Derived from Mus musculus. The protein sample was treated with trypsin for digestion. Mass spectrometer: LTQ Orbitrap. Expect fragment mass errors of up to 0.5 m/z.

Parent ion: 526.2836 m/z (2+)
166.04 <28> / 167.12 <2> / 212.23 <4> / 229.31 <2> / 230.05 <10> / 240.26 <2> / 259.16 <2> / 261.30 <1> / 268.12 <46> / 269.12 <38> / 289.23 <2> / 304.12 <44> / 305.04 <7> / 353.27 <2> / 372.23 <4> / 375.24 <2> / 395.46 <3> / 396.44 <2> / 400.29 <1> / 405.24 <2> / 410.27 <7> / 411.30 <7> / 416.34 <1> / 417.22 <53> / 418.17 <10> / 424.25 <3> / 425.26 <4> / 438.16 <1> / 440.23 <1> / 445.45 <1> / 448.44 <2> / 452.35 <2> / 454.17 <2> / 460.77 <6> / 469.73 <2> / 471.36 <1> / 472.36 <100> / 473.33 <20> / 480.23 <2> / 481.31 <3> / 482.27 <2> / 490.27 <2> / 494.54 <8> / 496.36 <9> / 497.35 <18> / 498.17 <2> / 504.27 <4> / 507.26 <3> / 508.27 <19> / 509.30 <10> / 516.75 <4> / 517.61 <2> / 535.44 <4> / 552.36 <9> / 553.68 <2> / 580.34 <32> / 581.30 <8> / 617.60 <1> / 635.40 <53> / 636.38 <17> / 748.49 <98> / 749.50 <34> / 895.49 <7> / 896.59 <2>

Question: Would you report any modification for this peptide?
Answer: Yes (carbamidomethylation on the N-terminus and oxidation on M2).

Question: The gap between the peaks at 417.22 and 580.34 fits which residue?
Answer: Measured gap 163.12 versus residue mass 163.06: a match to tyrosine (Y).

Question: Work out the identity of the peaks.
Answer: {"472.36": "y4", "635.40": "y5 +Y", "748.49": "y6 +L", "895.49": "y7 +M(+15.99)", "448.44": "y7²⁺", "304.12": "b2 +(+57.02)-VM(+15.99)", "417.22": "b3 +L", "580.34": "b4 +Y", "460.77": "b7²⁺ +PSR", "552.36": "a4", "418.17": "b3 13C", "473.33": "y4 13C", "581.30": "b4 13C", "636.38": "y5 13C", "749.50": "y6 13C", "896.59": "y7 13C"}

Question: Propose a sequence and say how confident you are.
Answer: (+57.02)-VM(+15.99)LYPSRI
Confidence: 0.90

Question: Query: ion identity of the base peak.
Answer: For m/z 472.36, the assignment is y4: the last 4 residues (PSRI), charge 1+.

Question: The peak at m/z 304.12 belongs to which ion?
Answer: m/z 304.12 is due to b2, that is, the first 2 residues (VM), charge 1+.